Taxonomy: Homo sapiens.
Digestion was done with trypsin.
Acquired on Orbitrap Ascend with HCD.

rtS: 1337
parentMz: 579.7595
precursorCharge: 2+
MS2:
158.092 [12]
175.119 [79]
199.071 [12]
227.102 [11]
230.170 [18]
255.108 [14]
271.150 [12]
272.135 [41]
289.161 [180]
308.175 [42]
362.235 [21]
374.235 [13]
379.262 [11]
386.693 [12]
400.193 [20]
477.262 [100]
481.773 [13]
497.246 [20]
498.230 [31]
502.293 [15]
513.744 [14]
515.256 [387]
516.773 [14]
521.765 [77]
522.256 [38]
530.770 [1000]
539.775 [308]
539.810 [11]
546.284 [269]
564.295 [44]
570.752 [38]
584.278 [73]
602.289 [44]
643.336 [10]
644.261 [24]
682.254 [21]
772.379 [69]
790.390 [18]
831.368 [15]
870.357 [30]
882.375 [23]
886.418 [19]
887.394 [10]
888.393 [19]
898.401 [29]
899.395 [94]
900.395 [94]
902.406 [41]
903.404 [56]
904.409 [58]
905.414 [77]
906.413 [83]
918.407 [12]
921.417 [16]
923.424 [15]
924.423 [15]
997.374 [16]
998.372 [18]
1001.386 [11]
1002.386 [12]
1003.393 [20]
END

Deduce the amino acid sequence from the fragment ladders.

The neutral mass is 1157.504 Da for the 2+ precursor at m/z 579.7595.

The y ladder begins at 19.018 (water plus a proton) and is read from the C-terminus:
y1 175.119: +156.101 = R
y2 289.161: +114.042 = N
y4 515.256: +226.095 = maybe E + P; order not shown
y5 682.254: +166.998 = S(+79.97)
Delta mass, final y ion to intact peptide (MH+): 476.26 = maybe D + G, after taking off the terminal +304.21; order not shown

The b series goes from the N-terminus, and its starting value is a proton (1.007):
b1 362.235: +361.228 = G with the terminal +304.21
b2 477.262: +115.027 = D
b3 644.261: +166.999 = S(+79.97)
b5 870.357: +226.096 = maybe E + P; order not shown
Last b -> MH+ - H2O (whole peptide): 270.14 = maybe N + R; order not shown

So far the sequence reads [+304.2071]-GDS[+79.9663](226.096 Da)NR, with masses in place of the unread parts.

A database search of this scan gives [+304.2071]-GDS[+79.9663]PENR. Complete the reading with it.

226.096: PE, 226.095 by calculation
Peptide mass: 1157.504 Da (calculated).

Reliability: confident
Peak identities: y1 at 175.119 | y2 at 289.161 | y4 at 515.256 | y5 at 682.254 | b1 at 362.235 | b2 at 477.262 | b3 at 644.261 | b5 at 870.357 | y1-NH3 at 158.092 | y2-H2O at 271.150 | y2-NH3 at 272.135 | y3-H2O at 400.193 | y4-H2O at 497.246 | y4-NH3 at 498.230 | y5-H3PO4 at 584.278 | b3-H3PO4 at 546.284 | b4-H3PO4 at 643.336 | b5-H3PO4 at 772.379 | b6-H3PO4 at 886.418 | precursor-H3PO4++ at 530.770 | precursor-H2O++ at 570.752 | internal PE at 227.102